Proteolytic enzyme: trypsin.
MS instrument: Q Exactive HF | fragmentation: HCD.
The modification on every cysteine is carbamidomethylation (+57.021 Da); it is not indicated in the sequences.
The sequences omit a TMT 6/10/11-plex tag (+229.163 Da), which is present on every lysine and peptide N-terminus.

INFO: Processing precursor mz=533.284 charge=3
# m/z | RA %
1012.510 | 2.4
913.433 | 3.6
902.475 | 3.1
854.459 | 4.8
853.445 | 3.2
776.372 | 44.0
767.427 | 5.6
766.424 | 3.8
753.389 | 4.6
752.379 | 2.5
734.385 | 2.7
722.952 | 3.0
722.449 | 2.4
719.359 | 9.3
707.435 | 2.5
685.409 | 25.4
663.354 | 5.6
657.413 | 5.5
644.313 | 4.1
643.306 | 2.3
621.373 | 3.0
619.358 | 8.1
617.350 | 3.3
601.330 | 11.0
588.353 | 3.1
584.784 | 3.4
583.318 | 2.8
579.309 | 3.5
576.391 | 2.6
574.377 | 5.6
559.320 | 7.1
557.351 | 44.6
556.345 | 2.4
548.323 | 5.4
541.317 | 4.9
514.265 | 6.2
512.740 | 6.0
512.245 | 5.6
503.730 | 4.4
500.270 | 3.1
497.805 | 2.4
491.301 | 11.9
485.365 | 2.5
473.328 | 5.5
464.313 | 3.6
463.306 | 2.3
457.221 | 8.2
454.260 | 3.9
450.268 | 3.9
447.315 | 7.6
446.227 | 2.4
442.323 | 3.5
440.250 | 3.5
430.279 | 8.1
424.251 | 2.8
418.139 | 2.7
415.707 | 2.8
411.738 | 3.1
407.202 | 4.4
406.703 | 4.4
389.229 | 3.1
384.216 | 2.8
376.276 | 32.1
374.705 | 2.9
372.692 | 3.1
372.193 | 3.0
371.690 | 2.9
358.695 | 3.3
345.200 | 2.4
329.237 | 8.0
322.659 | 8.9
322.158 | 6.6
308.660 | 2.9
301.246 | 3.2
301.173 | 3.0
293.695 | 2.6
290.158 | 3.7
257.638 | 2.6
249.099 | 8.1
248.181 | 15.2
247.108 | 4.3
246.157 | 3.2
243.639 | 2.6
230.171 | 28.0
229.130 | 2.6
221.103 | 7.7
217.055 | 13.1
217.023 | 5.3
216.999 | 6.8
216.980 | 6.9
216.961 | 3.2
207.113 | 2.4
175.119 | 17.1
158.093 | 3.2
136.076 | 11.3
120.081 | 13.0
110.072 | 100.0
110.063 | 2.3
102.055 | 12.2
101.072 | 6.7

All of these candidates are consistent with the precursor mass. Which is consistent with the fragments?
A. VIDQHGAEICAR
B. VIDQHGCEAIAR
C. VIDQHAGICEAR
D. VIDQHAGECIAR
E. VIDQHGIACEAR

VIDQHGCEAIAR, option B. Count of matched b and y ions: 12 for A, 15 for B, 10 for C, 10 for D and 12 for E.

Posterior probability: 0.99
Peak labels:
mz,ion
101.072,Imm-Q
102.055,Imm-E
110.072,Imm-H
158.093,y1-17
175.119,y1
229.130,y2-17
230.171,tag ion
246.157,y2
301.246,a1
329.237,b1
411.738,b5^2+
418.139,int. GCEA
430.279,y4
440.250,b6^2+
442.323,b2
457.221,y8^2+
512.245,y9-18^2+
512.740,y9-17^2+
557.351,b3
559.320,y5
584.784,b8^2+
657.413,a4
685.409,b4
719.359,y6
776.372,y7
913.433,y8